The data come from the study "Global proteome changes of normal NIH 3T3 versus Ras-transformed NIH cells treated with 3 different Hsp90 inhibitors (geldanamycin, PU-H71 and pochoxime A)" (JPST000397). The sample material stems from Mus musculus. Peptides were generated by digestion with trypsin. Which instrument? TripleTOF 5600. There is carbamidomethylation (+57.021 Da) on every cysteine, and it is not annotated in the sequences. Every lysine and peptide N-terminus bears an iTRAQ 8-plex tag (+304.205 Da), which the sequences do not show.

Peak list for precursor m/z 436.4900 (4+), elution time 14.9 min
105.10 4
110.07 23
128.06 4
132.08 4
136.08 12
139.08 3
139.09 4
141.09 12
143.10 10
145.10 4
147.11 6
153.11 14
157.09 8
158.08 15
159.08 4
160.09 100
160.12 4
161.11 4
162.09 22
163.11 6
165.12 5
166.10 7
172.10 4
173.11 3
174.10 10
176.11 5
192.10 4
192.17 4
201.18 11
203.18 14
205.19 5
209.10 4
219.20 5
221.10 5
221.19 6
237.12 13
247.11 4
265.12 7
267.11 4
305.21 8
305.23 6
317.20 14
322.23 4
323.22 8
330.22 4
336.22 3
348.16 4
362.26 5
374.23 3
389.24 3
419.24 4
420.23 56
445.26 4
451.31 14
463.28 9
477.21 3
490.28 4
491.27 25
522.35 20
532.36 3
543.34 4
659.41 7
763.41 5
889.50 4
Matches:
1) DAVTYTEHAK (99%)
Precursor error: -8.7 ppm | Backbone bonds with an ion: 6 of 9 | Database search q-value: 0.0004 | Precursor neutral mass: 1741.931 Da
Ion assignments:
| m/z | ion |
|---|---|
| 451.31 | y1 |
| 522.35 | y2 |
| 659.41 | y3 |
| 330.22 | y3++ |
| 889.50 | y5 |
| 445.26 | y5++ |
| 420.23 | b1 |
| 491.27 | b2 |
| 463.28 | a2 |
| 110.07 | immonium H |
| 136.08 | immonium Y |
| 305.21 | whole tag |